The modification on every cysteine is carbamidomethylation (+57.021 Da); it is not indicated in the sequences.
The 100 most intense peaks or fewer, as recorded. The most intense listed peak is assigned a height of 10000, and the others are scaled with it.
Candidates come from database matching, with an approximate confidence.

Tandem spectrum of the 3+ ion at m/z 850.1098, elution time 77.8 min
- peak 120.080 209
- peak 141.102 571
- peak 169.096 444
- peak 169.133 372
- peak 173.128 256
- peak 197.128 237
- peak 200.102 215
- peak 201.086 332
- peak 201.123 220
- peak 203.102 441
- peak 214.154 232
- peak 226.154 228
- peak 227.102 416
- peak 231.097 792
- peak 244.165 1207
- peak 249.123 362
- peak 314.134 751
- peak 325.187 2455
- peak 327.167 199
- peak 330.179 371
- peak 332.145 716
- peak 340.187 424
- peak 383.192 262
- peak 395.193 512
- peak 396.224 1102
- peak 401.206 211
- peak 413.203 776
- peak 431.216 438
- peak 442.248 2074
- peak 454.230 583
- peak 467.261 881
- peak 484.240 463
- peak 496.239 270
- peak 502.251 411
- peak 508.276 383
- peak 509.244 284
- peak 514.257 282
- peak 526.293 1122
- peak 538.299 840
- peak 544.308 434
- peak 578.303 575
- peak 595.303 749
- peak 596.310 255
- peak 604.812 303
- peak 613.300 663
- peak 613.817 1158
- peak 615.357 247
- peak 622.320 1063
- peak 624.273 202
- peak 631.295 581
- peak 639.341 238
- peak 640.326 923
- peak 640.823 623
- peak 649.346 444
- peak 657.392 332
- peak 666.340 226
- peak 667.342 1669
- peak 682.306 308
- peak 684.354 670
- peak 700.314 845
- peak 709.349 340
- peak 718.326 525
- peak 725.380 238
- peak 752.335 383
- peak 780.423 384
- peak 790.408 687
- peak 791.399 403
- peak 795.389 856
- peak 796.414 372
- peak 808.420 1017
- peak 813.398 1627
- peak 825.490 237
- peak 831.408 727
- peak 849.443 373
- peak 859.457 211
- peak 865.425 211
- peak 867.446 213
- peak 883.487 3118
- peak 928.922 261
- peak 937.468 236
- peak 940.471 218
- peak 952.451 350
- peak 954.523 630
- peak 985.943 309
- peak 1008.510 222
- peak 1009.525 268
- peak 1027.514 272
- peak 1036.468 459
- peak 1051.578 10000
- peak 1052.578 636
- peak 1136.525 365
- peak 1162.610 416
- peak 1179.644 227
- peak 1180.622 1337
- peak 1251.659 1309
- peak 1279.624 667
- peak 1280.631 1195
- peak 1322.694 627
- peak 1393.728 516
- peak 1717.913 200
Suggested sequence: TETVAESIPVQAAAEPAPEINSVPK
Probability correct: 99%
Mods: none; Mass error: +0.3 ppm; Explained intensity: 70%; Source protein: Rhodanese-like domain-containing protein 4 (KIW84_045442, A0A9D5ARR1); Stretches of unproven order: T1-E2, P9-Q11, P18-E19, N21-V23, P24-K25
Interpreted peaks:
  244.17 y2
  544.31 y5
  657.39 y6
  883.49 y8
  442.25 y8++
  954.52 y9
  1051.58 y10
  526.29 y10++
  1180.62 y11
  1251.66 y12
  1322.69 y13
  1393.73 y14
  1717.91 y17
  859.46 y17++
  231.10 b2
  332.15 b3
  431.22 b4
  502.25 b5
  631.30 b6
  718.33 b7
  831.41 b8
  226.15 y2-H2O
  1162.61 y11-H2O
  314.13 b3-H2O
  413.20 b4-H2O
  484.24 b5-H2O
  700.31 b7-H2O
  813.40 b8-H2O
  1009.53 b10-H2O
  1280.63 b13-NH3
  203.10 a2
  141.10 int PA-CO
  169.10 int PA
  169.13 int PV-CO
  173.13 int TV-CO
  197.13 int PV
  200.10 int QA
  201.09 int AE
  201.12 int TV
  227.10 int EP
  325.19 int PVQ
  340.19 int PEI
  395.19 int EPAP
  396.22 int PVQA
  401.21 int ETVA
  454.23 int PEIN
  467.26 int PVQAA
  508.28 int PAPEI
  538.30 int PVQAAA
  622.32 int PAPEIN
  640.33 int PEINSV
  1052.58 y10 isotope

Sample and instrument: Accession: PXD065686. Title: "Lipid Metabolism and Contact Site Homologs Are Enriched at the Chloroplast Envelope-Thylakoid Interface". Sample source (organism): Lathyrus oleraceus. Pea chloroplasts were lysed, and membranes were separated on discontinuous then continuous sucrose gradients. Fractions were TCA-precipitated, gel-loaded and digested in-gel with trypsin. Peptides were run by nano-LC-MS/MS on a CSH C18 column with an Orbitrap Eclipse and searched with Mascot. Sample details: material: chloroplast membrane fraction; extract: sucrose gradient membrane fraction, in-gel tryptic digest. The protein sample was treated with trypsin for digestion. Which instrument? Orbitrap Eclipse.